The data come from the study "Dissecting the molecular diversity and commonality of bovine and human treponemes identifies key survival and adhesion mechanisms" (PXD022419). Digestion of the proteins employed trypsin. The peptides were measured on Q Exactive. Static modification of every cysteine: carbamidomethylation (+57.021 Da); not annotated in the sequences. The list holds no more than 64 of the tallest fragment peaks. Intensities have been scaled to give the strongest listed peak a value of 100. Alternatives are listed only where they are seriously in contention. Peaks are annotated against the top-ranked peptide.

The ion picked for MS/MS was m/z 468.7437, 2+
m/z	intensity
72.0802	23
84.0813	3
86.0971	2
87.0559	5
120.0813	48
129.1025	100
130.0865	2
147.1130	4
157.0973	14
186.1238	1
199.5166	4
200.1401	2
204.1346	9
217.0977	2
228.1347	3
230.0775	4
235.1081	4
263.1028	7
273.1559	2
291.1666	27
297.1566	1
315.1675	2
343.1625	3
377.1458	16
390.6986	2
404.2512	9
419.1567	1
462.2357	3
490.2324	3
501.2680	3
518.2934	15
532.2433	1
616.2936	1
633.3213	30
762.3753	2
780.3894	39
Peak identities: 147.1130 (y1+); 204.1346 (y2+); 291.1666 (y3+); 404.2512 (y4+); 518.2934 (y5+); 633.3213 (y6+); 780.3894 (y7+); 390.6986 (y7++); 157.0973 (b2+); 130.0865 (y1-NH3+); 186.1238 (y2-H2O+); 273.1559 (y3-H2O+); 501.2680 (y5-NH3+); 616.2936 (y6-NH3+); 762.3753 (y7-H2O+); 129.1025 (a2+); 200.1401 (internal NL-CO); 228.1347 (internal NL); 230.0775 (internal DN); 235.1081 (internal FD-CO); 263.1028 (internal FD); 297.1566 (internal NLS-H2O); 315.1675 (internal NLS); 343.1625 (internal DNL); 377.1458 (internal FDN); 490.2324 (internal FDNL); 72.0802 (immonium V); 84.0813 (immonium K-NH3); 86.0971 (immonium L/I); 87.0559 (immonium N); 120.0813 (immonium F)
Top candidate: GVFDNLSGK [firm]
Theoretical neutral mass: 935.4712 Da | Mass error: +1.7 ppm | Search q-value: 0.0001 | Observed mass: 935.473 Da | Order not fixed by the main ion series: G1-V2